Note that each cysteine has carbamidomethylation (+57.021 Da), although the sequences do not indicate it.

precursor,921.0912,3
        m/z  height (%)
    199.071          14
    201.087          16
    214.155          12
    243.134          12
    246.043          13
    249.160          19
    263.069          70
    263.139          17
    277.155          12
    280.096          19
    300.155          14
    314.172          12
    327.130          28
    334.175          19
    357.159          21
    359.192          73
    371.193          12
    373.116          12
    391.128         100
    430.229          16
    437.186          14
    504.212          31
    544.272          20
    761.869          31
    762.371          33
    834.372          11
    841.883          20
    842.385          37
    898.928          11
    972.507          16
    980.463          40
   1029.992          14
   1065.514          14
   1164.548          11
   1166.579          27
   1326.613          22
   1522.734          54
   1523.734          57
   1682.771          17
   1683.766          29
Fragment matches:
b3+ 391.13
y3+ 359.19
b2+ 263.07
y14+ isotope 1523.73
y14+ 1522.73
y15++ isotope 842.39
y14++ isotope 762.37
y14++ 761.87
b4+ 504.21
y15+ isotope 1683.77
b3-CH4SO+ 327.13
y11+ 1166.58
y12+ 1326.61
internal-CPV 357.16
y15++ 841.88
y5+ 544.27
internal-AVY 334.18
internal-YI-CO 249.16
y15+ 1682.77
internal-VY 263.14
y9+ 972.51
internal-EA 201.09
y4+ 430.23
internal-YIC 437.19
internal-EAV 300.16
b2-CH4SO+ 199.07
internal-LEA 314.17
internal-QLE 371.19
b3-H2O+ 373.12
internal-LE 243.13
internal-YI 277.16
Match: DM[Oxidation]QLEAVYICPVCGHTVLDNAPDK
Match confidence: strong
Modified residues: oxidation on M2
Calculated monoisotopic mass: 2760.2557 Da
Mass error: -1.4 ppm
Explained intensity: 86%
Bond coverage: 11 of 23
Order not fixed by the main ion series: D1-M2, E5-I9, P11-V12, G14-H15, T16-D19, P22-K24

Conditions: The protease here was trypsin. Instrument = Q Exactive; fragmentation = HCD.